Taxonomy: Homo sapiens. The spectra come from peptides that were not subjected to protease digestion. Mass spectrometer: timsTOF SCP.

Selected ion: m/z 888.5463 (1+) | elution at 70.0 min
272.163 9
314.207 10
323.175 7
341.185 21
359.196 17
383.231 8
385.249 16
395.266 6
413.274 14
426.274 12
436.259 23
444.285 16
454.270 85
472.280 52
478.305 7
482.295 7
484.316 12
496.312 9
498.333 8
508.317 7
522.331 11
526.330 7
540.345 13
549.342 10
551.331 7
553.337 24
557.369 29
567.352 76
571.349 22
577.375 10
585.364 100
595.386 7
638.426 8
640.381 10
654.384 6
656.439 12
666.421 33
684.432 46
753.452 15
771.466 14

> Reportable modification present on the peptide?
Nope.

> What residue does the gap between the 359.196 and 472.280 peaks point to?
Measured gap 113.084 versus residue mass 113.084: a match to leucine or isoleucine (L/I).

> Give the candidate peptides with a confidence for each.
SLASLLVSV (fairly high) or TGLLSVLSV (very low)
More than one peptide fits the precursor and some of the fragments.

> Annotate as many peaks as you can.
m/z 585.364: b6
m/z 454.270: b5-H2O
m/z 567.352: b6-H2O
m/z 472.280: b5
m/z 684.432: b7
m/z 666.421: b7-H2O
m/z 557.369: a6
m/z 341.185: b4-H2O
m/z 359.196: b4
m/z 385.249: LASL internal
m/z 444.285: a5
m/z 753.452: b8-H2O
m/z 413.274: SLLV internal
m/z 771.466: b8
m/z 656.439: a7
m/z 314.207: SLL internal
m/z 272.163: b3

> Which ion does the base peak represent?
m/z 585.364 corresponds to b6, i.e. the first 6 residues (SLASLL), charge 1+.